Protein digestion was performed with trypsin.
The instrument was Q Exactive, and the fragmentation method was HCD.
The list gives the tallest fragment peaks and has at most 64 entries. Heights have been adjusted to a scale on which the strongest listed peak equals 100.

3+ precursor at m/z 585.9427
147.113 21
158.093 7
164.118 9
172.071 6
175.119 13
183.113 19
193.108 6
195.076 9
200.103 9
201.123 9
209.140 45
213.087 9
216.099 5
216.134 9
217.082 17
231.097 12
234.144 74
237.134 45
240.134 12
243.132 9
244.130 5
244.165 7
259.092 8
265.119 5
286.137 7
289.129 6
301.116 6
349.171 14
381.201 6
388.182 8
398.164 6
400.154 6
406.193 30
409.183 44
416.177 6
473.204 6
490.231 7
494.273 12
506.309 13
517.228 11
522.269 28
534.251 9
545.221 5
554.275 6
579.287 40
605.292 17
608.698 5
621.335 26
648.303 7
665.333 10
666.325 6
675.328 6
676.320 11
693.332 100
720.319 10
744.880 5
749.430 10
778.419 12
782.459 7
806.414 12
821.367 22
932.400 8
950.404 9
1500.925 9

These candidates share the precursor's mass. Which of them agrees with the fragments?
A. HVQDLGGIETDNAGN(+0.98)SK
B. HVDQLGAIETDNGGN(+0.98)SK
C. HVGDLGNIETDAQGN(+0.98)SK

C: HVGDLGNIETDAQGN(+0.98)SK.

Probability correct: 99%
Marked peaks: y1 +K (147.113); y2 +S (234.144); y3 +N(+0.98) (349.171); y4 +G (406.193); y5 +Q (534.251); y6 +A (605.292); y7 +D (720.319); y8 +T (821.367); y9 +E (950.404); b2 +HV (237.134); b4 +GD (409.183); b5 +L (522.269); b6 +G (579.287); b7 +N (693.332); b8 +I (806.414); y2-H2O (216.134); y4-H2O (388.182); y5-NH3 (517.228); y9-H2O (932.400); a2 (209.140); a5 (494.273); a7 (665.333); a8 (778.419); int GN (172.071); int AQ (200.103); int ET-H2O (213.087); int TD (217.082); int ET (231.097); int IE (243.132); int GDL (286.137); int QGN(+0.98) (301.116); int TDAQ (416.177)